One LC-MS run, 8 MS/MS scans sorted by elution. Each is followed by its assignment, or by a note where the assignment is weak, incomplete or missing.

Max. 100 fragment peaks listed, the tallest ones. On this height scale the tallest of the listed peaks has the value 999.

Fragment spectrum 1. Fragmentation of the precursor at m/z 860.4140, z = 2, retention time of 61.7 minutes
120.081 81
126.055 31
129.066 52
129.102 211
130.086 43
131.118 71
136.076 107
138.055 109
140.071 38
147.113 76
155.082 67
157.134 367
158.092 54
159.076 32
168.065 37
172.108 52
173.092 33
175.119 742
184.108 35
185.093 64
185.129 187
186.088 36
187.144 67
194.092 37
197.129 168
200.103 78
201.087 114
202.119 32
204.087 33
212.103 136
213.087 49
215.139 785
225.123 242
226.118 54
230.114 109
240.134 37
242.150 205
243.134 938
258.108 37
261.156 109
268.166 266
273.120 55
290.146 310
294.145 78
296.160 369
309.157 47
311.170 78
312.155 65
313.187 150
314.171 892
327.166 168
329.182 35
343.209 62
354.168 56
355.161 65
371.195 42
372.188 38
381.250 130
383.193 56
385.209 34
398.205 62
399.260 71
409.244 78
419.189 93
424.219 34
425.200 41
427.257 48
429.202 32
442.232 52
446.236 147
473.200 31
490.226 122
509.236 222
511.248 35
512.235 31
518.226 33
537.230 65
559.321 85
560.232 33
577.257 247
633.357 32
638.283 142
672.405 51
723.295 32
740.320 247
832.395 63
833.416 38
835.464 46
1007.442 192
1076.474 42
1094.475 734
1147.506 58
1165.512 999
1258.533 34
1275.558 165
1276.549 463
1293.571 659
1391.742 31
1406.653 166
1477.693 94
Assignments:
y1 +R 175.119
y2 +D 290.146
y3 +E 419.189
y4 +A 490.226
y5 +S 577.257
y6 +Y 740.320
y9 +N[-17.0265]GI 1007.442
y10 +S 1094.475
y11 +A 1165.512
y12 +Q 1293.571
y13 +I 1406.653
y14 +A 1477.693
b2 +EL 243.134
b3 +A 314.171
b4 +I 427.257
y1-NH3 158.092
y2-NH3 273.120
y4-NH3 473.200
y5-NH3 560.232
y6-NH3 723.295
y10-H2O 1076.474
y11-H2O 1147.506
y12-H2O 1275.558
y12-NH3 1276.549
y12-H2O²⁺ 638.283
b2-H2O 225.123
b3-H2O 296.160
b4-H2O 409.244
a2 215.139
a4 399.260
LA-CO internal 157.134
AS internal 159.076
QA-CO internal 172.108
AE-CO internal 173.092
LA internal 185.129
QA internal 200.103
AE internal 201.087
IQ internal 242.150
AIQ internal 313.187
SN[-17.0265]GI internal 355.161
imm. Y 136.076
Call: ELAIQASN[-17.0265]GIYSAEDR
Est. probability: 70%
Alternatives: another sequence or form (30%)

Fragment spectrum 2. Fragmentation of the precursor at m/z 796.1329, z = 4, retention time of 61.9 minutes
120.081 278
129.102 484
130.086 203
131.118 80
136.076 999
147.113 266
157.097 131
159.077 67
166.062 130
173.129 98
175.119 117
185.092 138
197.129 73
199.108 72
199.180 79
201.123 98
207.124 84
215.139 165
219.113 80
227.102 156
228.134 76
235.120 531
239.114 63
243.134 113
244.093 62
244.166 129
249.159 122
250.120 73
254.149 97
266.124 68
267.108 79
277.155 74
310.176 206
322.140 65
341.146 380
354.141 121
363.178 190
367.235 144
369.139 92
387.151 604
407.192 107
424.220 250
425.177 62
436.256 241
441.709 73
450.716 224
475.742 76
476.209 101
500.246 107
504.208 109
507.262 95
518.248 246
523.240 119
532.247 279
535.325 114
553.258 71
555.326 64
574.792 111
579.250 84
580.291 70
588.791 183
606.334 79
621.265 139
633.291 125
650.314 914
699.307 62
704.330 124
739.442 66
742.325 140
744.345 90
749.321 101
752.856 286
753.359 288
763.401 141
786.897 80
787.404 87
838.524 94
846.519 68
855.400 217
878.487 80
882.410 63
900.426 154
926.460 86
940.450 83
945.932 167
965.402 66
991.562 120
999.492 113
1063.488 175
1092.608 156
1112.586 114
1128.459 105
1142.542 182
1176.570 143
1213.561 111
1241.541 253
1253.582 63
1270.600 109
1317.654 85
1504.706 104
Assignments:
y1 +K 147.113
y2 +Y 310.176
y3 +N 424.220
y4 +E 553.258
y5 +P 650.314
y6 +L 763.401
y7 +Y 926.460
y9 +SE 1142.542
y10 +Q 1270.600
y11²⁺ +H 704.330
y12 +P 1504.706
y12²⁺ 752.856
y16²⁺ 945.932
b8 900.426
b8²⁺ 450.716
b9 +Y 1063.488
b9²⁺ 532.247
b10 +L 1176.570
b10²⁺ 588.791
y1-H2O 129.102
y1-NH3 130.086
y3-NH3 407.192
y5-NH3 633.291
y12-NH3²⁺ 744.345
b8-H2O 882.410
b8-H2O²⁺ 441.709
b9-CH4SO 999.492
b9-H2O²⁺ 523.240
SAY internal 322.140
PEN internal 341.146
EHS internal 354.141
PHQ internal 363.178
PSSD internal 387.151
PENY internal 504.208
PHQSE internal 579.250
PSSDPH internal 621.265
imm. Y 136.076
y12²⁺ iso1 753.359
Call: M[+15.9949]KEHSLSAYLIPSSDPHQSEYLPENYK isolated at M+2
Est. probability: 95%
Chemical formula: C141H211N35O47S
Calculated monoisotopic mass: 3178.4917 Da
Bond coverage: 15 of 26

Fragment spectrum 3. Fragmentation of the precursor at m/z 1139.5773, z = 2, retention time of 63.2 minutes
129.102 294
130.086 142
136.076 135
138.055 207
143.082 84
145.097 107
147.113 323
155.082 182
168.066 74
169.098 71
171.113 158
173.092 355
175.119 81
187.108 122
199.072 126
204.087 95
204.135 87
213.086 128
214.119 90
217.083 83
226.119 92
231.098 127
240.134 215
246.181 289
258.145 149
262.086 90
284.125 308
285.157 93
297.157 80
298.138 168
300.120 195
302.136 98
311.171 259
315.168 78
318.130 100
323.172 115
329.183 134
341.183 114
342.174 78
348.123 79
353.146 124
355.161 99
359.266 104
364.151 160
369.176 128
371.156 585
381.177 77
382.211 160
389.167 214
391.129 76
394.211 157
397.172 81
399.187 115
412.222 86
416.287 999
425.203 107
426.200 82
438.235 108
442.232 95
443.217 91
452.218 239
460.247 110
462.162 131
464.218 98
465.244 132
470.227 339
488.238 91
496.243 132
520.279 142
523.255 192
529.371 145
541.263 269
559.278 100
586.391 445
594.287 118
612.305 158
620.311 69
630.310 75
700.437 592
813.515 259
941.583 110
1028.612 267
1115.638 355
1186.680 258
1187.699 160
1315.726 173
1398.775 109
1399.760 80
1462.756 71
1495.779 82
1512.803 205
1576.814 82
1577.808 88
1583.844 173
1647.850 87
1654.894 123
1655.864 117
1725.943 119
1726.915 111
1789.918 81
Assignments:
y1 +K 147.113
y2 +V 246.181
y3 +L 359.266
y4 +G 416.287
y5 +I 529.371
y6 +G 586.391
y7 +N 700.437
y8 +I 813.515
y9 +Q 941.583
y10 +S 1028.612
y11 +S 1115.638
y12 +A 1186.680
y13 +E 1315.726
y14 +M[+15.9949] 1462.756
y15 +N 1576.814
y16 +A 1647.850
y18 +AA 1789.918
b2 +AT 173.092
b3 +E 302.136
b4 +S 389.167
b5 +V 488.238
b6 +A 559.278
b7 +A 630.310
y1-H2O 129.102
y1-NH3 130.086
y15-CH4SO 1512.803
y16-CH4SO 1583.844
b2-H2O 155.082
b3-H2O 284.125
b4-H2O 371.156
b5-H2O 470.227
b6-H2O 541.263
b7-H2O 612.305
a2 145.097
AA internal 143.082
SV-H2O internal 169.098
VA internal 171.113
SV internal 187.108
ES-H2O internal 199.072
TE-H2O internal 213.086
AAA internal 214.119
ES internal 217.083
TE internal 231.098
SVA-H2O internal 240.134
SVA internal 258.145
NM[+15.9949] internal 262.086
ING internal 285.157
TES-H2O internal 300.120
SQI-H2O internal 311.171
TES internal 318.130
SQI internal 329.183
M[+15.9949]EA internal 348.123
NM[+15.9949]E internal 391.129
ANM[+15.9949]E internal 462.162
y15 iso1 1577.808
Call: ATESVAAANM[+15.9949]EASSQINGIGLVK isolated at M+1
Est. probability: 99%
Chemical formula: C94H161N27O36S
Calculated monoisotopic mass: 2276.1318 Da
Bond coverage: 21 of 22

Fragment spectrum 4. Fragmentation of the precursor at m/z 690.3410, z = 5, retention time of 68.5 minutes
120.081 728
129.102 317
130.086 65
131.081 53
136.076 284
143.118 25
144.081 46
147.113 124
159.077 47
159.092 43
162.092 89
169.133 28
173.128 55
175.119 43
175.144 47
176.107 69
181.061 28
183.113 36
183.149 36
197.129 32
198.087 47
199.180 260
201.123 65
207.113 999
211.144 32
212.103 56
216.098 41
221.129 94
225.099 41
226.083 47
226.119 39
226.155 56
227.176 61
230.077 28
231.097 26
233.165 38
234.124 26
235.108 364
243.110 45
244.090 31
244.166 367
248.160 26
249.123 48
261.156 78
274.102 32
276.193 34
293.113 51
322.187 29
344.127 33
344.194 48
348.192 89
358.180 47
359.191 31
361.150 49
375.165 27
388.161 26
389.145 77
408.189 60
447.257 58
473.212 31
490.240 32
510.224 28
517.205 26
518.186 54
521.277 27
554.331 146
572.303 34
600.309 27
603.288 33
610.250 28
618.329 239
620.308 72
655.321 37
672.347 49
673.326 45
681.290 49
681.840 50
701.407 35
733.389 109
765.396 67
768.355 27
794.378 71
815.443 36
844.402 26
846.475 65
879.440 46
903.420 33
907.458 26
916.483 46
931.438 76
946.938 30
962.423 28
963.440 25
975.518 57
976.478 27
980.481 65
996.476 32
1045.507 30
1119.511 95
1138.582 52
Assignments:
y1 +K 147.113
y2 +N 261.156
y2²⁺ 131.081
y3 +M[+15.9949] 408.189
y4 +L 521.277
y5 +P 618.329
y6 +F 765.396
y7 +N 879.440
y8 +T 980.481
b2 +SF 235.108
b3 +L 348.192
y1-H2O 129.102
y1-NH3 130.086
y3-CH4SO 344.194
y5-CH4SO 554.331
y7-CH4SO 815.443
y8-CH4SO 916.483
a2 207.113
SA internal 159.077
IS-CO internal 173.128
IS-H2O internal 183.113
PL-CO internal 183.149
TN-H2O internal 198.087
LI-CO internal 199.180
IS internal 201.123
PL internal 211.144
PN internal 212.103
TN internal 216.098
LI internal 227.176
TE internal 231.097
SAD internal 274.102
HAL internal 322.187
PLM[+15.9949] internal 358.180
TEK internal 359.191
PNY internal 375.165
imm. F 120.081
imm. Y 136.076
Call: SFLISADQAHALHPNYTEKN[+0.9840]DITNFPLM[+15.9949]NK isolated at M+1
Est. probability: 35%
Alternatives: SFLISADQAHALHPN[+0.9840]YTEKNDITNFPLM[+15.9949]NK isolated at M+1 (35%); SFLISADQ[+0.9840]AHALHPNYTEKNDITNFPLM[+15.9949]NK isolated at M+1 (10%); SFLISADQAHALHPNYTEKNDITNFPLM[+15.9949]NK isolated at M+2 (10%)

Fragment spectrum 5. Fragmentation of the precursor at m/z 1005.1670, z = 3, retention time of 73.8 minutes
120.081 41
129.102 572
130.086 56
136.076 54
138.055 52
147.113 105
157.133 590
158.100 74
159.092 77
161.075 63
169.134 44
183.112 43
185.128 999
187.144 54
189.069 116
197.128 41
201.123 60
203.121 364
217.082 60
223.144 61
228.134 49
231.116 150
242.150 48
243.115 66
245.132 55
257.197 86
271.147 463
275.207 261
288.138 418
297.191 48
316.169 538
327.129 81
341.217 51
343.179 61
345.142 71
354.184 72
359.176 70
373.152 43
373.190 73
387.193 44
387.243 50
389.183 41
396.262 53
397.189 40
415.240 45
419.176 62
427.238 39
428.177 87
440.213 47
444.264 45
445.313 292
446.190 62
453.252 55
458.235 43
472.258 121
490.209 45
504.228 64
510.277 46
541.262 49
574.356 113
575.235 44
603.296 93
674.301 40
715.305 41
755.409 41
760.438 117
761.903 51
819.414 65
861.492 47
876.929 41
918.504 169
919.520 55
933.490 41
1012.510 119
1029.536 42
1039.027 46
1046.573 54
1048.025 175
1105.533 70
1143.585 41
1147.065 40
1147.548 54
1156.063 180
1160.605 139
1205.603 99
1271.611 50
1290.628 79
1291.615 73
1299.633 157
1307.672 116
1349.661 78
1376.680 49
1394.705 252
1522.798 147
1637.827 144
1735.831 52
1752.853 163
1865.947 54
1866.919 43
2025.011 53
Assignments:
y1 +K 147.113
y2 +K 275.207
y4 +GI 445.313
y5 +E 574.356
y6 +W 760.438
y8 +GT 918.504
y10 +NQ 1160.605
y11 +F 1307.672
y12 +S 1394.705
y13 +K 1522.798
y13²⁺ 761.903
y14 +D 1637.827
y14²⁺ 819.414
y15 +D 1752.853
y15²⁺ 876.929
y16 +I 1865.947
y18²⁺ +GT 1012.510
y19²⁺ +A 1048.025
y20²⁺ +D 1105.533
y21²⁺ +T 1156.063
y22²⁺ +V 1205.603
y24²⁺ +GM 1299.633
b2 +AL 185.128
b3 +M 316.169
b4 +V 415.240
b5 +G 472.258
b6 +M 603.296
b12 1147.548
y1-H2O 129.102
y1-NH3 130.086
y2-H2O 257.197
y9-NH3 1029.536
y10-NH3 1143.585
y15-NH3 1735.831
y19-H2O²⁺ 1039.027
y21-H2O²⁺ 1147.065
a2 157.133
a4 387.243
a5 444.264
GM-CO internal 161.075
VT-H2O internal 183.112
GM internal 189.069
VT internal 201.123
MV-CO internal 203.121
TD internal 217.082
MV internal 231.116
LM internal 245.132
MVG internal 288.138
TDAG internal 345.142
WEG internal 373.152
GMVT internal 389.183
MVGM internal 419.176
DDKS internal 446.190
imm. F 120.081
imm. W 159.092
Call: ALMVGMVTDAGTIDDKSFNQGTWEGIKK isolated at M+1
Est. probability: 99%
Chemical formula: C131H210N34O43S2
Calculated monoisotopic mass: 3011.4732 Da
Bond coverage: 22 of 27

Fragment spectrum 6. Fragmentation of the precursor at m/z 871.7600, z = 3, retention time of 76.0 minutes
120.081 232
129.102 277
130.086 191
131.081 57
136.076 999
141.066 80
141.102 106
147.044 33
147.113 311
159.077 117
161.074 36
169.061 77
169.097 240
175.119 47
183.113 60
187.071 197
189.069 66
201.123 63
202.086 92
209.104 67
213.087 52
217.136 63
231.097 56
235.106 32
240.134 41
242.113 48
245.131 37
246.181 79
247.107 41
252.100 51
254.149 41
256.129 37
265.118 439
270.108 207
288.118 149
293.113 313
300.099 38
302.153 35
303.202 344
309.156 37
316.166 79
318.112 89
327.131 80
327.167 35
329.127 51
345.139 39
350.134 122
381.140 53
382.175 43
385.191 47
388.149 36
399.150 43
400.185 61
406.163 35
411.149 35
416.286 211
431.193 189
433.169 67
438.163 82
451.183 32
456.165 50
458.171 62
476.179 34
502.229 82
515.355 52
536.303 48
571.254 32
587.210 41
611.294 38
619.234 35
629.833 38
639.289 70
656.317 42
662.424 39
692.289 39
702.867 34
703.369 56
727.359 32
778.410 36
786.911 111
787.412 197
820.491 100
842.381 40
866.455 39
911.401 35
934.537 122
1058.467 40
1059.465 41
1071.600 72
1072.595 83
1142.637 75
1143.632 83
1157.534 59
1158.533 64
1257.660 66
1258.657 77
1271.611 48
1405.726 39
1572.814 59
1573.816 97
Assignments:
y1 +K 147.113
y2 +V 246.181
y3 +G 303.202
y4 +I 416.286
y5 +V 515.355
y6 +F 662.424
y8 +GT 820.491
y9 +N 934.537
y10 +H 1071.600
y10²⁺ 536.303
y11 +A 1142.637
y12 +D 1257.660
y13²⁺ +F 702.867
y15 +PA 1572.814
y15²⁺ 786.911
b2 +YE 293.113
b3 +G 350.134
b4 +T 451.183
y1-H2O 129.102
y1-NH3 130.086
b4-H2O 433.169
b6-H2O 619.234
a2 265.118
GT-CO internal 131.081
GT-H2O internal 141.066
AP-CO internal 141.102
GT internal 159.077
GM-CO internal 161.074
EG-H2O internal 169.061
AP internal 169.097
IS-H2O internal 183.113
EG internal 187.071
GM internal 189.069
IS internal 201.123
AH internal 209.104
TE-H2O internal 213.087
MI-CO internal 217.136
TE internal 231.097
APA internal 240.134
MI internal 245.131
SAP internal 256.129
EGT-H2O internal 270.108
EGT internal 288.118
EGM-H2O internal 300.099
GMI internal 302.153
PAF internal 316.166
EGM internal 318.112
SAPA internal 327.167
GTEG internal 345.139
EGMI internal 431.193
PAFDA internal 502.229
PAFDAH internal 639.289
imm. F 120.081
imm. Y 136.076
y13²⁺ iso1 703.369
y15²⁺ iso1 787.412
y10 iso1 1072.595
y11 iso1 1143.632
y12 iso1 1258.657
y15 iso1 1573.816
Call: YEGTEGMISAPAFDAHNGTFVIGVK isolated at M+2
Est. probability: 99%
Chemical formula: C117H175N29O37S
Calculated monoisotopic mass: 2610.2424 Da
Bond coverage: 16 of 24

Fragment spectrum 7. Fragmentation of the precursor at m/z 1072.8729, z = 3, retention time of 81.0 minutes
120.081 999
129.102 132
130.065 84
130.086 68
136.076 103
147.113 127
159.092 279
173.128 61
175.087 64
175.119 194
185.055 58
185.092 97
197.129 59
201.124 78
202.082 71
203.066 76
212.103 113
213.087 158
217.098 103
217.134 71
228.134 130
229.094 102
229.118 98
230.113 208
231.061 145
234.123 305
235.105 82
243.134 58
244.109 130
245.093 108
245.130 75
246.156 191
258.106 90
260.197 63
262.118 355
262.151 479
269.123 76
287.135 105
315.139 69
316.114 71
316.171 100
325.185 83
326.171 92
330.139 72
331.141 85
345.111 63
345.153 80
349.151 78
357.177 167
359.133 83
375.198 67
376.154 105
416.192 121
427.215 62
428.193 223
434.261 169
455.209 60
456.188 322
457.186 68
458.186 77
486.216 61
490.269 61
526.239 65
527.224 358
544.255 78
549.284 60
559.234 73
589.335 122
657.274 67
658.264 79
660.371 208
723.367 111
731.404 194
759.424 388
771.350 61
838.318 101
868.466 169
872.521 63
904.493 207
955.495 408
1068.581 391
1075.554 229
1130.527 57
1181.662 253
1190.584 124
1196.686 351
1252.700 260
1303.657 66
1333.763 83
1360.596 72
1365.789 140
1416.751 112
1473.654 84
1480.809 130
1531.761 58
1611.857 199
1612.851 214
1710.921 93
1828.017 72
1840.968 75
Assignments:
y1 +R 175.119
y2 +A 246.156
y3 +E 375.198
y5 +TL 589.335
y6 +A 660.371
y7 +A 731.404
y8 +H 868.466
y9 +S 955.495
y10 +I 1068.581
y11 +I 1181.662
y12 +A 1252.700
y13 +L 1365.789
y14 +D 1480.809
y15 +M 1611.857
y16 +V 1710.921
b2 +QT 230.113
b3 +G 287.135
b5 +WA 544.255
b2-H2O 212.103
b2-NH3 213.087
b3-H2O 269.123
b4-H2O 455.209
b4-NH3 456.188
b5-H2O 526.239
b5-NH3 527.224
b6-H2O 657.274
b6-NH3 658.264
b7-NH3 771.350
AML internal 316.171
TGW internal 345.153
VQE internal 357.177
TGWA internal 416.192
imm. W 159.092
y15 iso1 1612.851
Call: QTGWAMLASNSVQEVMDLAIISHAATLEAR isolated at M+3
Est. probability: 70%
Alternatives: QTGWAMLASN[+0.9840]SVQEVMDLAIISHAATLEAR isolated at M+2 (25%); QTGWAMLASNSVQ[+0.9840]EVMDLAIISHAATLEAR isolated at M+2 (5%)

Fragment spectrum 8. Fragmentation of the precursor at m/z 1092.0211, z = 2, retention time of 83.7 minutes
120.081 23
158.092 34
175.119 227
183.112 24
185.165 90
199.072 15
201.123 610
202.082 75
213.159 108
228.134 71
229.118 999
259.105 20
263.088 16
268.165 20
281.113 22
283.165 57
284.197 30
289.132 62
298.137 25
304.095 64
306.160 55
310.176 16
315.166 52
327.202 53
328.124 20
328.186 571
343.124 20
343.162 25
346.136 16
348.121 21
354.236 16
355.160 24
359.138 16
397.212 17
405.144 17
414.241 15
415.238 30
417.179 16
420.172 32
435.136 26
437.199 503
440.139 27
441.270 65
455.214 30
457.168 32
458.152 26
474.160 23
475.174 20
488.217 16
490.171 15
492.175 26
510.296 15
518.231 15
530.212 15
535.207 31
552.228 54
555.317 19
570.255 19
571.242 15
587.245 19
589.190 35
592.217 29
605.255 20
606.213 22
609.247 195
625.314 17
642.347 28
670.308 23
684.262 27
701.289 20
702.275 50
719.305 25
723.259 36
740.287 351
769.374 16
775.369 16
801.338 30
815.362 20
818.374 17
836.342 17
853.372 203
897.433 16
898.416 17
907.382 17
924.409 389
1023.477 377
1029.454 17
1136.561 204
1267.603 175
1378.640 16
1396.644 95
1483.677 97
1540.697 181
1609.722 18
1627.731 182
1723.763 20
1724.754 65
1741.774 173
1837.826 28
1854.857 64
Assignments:
y1 +R 175.119
y2 +M 306.160
y3 +M 437.199
y4 +D 552.228
y5 +G 609.247
y6 +M 740.287
y7 +I 853.372
y8 +A 924.409
y9 +V 1023.477
y10 +I 1136.561
y11 +M 1267.603
y12 +E 1396.644
y13 +S 1483.677
y14 +G 1540.697
y15 +S 1627.731
y16 +N 1741.774
y17 +L 1854.857
b2 +DI 229.118
b3 +V 328.186
b4 +L 441.270
b5 +N 555.317
b6 +S 642.347
y1-NH3 158.092
y2-NH3 289.132
y3-NH3 420.172
y5-NH3 592.217
y6-NH3 723.259
y7-NH3 836.342
y8-NH3 907.382
y12-H2O 1378.640
y15-H2O 1609.722
y16-H2O 1723.763
y16-NH3 1724.754
y17-NH3 1837.826
b3-H2O 310.176
b6-NH3 625.314
b8-NH3 769.374
b9-H2O 897.433
b9-NH3 898.416
b10-NH3 1029.454
a2 201.123
IV-CO internal 185.165
NS internal 202.082
IV internal 213.159
LN internal 228.134
NSG internal 259.105
MM internal 263.088
IVA internal 284.197
MGD internal 304.095
LNS internal 315.166
VLN internal 327.202
NSGS internal 346.136
SEM internal 348.121
GSEM internal 405.144
MIVA internal 415.238
IMGD internal 417.179
MGDM internal 435.136
Call: DIVLNSGSEMIVAIMGDMMR isolated at M+1
Est. probability: 99%
Chemical formula: C90H156N24O30S4
Calculated monoisotopic mass: 2181.0302 Da
Bond coverage: 18 of 19

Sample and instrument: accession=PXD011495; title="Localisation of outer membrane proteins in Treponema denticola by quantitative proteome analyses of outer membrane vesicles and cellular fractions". The sample under study is from Treponema denticola ATCC 35405. Sample details: strain: ATCC 35405. The digesting enzyme was trypsin. The instrument in this experiment was Q Exactive.